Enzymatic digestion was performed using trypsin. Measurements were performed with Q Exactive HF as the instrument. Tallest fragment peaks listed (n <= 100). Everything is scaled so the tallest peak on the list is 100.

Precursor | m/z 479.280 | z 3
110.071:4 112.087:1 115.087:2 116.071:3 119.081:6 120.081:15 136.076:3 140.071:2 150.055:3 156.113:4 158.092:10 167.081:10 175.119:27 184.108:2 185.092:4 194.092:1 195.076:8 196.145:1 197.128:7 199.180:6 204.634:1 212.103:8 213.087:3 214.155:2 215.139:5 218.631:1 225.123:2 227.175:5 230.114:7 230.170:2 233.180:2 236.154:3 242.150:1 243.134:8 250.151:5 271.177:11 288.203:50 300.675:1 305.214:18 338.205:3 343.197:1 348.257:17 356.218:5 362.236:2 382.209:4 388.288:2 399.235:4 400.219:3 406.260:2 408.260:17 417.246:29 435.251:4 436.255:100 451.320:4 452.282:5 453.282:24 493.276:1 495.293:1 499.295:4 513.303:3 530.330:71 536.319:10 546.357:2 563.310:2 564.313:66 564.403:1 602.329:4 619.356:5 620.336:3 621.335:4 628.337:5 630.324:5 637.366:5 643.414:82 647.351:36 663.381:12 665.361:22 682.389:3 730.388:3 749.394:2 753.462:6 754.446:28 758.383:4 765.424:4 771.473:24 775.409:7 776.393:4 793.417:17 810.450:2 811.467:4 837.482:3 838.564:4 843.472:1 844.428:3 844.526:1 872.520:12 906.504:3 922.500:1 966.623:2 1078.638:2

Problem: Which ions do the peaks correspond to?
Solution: 175.119 [y1]; 288.203 [y2]; 417.246 [y3]; 530.330 [y4]; 643.414 [y5]; 771.473 [y6]; 872.520 [y7]; 436.255 [b1]; 564.313 [b2]; 665.361 [b3]; 793.417 [b4]; 906.504 [b5]; 158.092 [y1-17]; 271.177 [y2-17]; 399.235 [y3-18]; 400.219 [y3-17]; 513.303 [y4-17]; 753.462 [y6-18]; 754.446 [y6-17]; 647.351 [b3-18]; 775.409 [b4-18]; 776.393 [b4-17]; 408.260 [a1]; 536.319 [a2]; 637.366 [a3]; 765.424 [a4]; 199.180 [int LL-28]; 212.103 [int QT-18]; 214.155 [int QL-28]; 215.139 [int LE-28]; 225.123 [int LE-18]; 227.175 [int LL]; 230.114 [int QT]; 242.150 [int QL]; 243.134 [int LE]; 338.205 [int LLE-18]; 343.197 [int TQL]; 356.218 [int LLE]; 112.087 [immonium R-17]; 305.214 [intact tag]

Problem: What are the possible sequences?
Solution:
  (tmtpro)-MQTQLLELR (confidence 0.99)

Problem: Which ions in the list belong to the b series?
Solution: b1, b2, b3, b4 and b5.

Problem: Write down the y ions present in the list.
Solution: y1, y2, y3, y4, y5, y6 and y7.

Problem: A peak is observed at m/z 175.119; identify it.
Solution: The peak at m/z 175.119 is assigned to y1, which represents the last residue (R), charge 1+.